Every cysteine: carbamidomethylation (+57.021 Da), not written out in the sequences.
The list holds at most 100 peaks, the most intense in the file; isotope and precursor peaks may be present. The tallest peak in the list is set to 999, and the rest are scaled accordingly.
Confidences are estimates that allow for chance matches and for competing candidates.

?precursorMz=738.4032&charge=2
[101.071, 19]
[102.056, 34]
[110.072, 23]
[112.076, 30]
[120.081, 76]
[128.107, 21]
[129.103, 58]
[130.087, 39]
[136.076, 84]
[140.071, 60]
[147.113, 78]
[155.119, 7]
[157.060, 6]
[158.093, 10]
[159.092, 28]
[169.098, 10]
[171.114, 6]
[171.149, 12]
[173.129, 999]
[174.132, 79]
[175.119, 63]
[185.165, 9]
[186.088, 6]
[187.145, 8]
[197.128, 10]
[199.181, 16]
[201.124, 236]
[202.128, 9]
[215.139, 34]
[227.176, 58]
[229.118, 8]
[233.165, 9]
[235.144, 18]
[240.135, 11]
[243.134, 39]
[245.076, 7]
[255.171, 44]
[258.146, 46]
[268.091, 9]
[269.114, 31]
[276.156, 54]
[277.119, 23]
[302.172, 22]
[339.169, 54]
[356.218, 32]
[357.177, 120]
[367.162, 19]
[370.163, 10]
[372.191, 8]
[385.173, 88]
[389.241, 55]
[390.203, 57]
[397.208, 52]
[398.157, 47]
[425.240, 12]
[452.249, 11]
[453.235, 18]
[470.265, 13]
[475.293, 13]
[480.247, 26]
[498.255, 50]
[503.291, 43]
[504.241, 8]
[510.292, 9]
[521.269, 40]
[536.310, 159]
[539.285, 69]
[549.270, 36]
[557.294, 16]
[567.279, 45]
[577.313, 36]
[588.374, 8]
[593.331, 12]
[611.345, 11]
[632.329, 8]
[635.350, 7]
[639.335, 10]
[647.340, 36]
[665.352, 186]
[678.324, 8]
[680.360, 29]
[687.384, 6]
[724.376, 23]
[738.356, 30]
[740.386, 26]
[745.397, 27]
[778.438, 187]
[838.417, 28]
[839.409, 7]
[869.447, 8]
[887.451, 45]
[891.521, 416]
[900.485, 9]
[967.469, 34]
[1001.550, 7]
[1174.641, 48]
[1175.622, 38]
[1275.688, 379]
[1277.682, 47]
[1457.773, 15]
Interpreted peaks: 102.056 -> imm. E, 120.081 -> imm. F, 129.103 -> y1-H2O, 130.087 -> y1-NH3, 147.113 -> y1, 173.129 -> a2, 174.132 -> a2 M+1, 187.145 -> int LT-CO, 197.128 -> int LT-H2O, 199.181 -> int LI-CO, 201.124 -> b2, 202.128 -> b2 M+1, 215.139 -> int LT, 227.176 -> int LI, 243.134 -> int IE, 258.146 -> y2-H2O, 276.156 -> y2, 277.119 -> int EF, 302.172 -> b3, 356.218 -> int LIE, 372.191 -> int IEF-H2O, 385.173 -> int TN[-17.0265]SV, 389.241 -> y3, 390.203 -> int IEF, 397.208 -> int N[-17.0265]SVL, 503.291 -> int LIEF, 536.310 -> y4, 567.279 -> b6-H2O, 647.340 -> y5-H2O, 665.352 -> y5, 680.360 -> b7-H2O, 778.438 -> y6, 891.521 -> y7, 1174.641 -> y10, 1275.688 -> y11
Call: SLTN[-17.0265]SVLIEFLEK
Assignment confidence: leaning
Precursor neutral mass: 1474.792 Da

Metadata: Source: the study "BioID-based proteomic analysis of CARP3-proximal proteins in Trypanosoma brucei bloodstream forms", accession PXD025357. The sample was prepared from Trypanosoma brucei. Digest: trypsin. Acquired on Q Exactive. These are deconvoluted peaks, so an ion of higher charge, the precursor included, can appear at its 1+ m/z.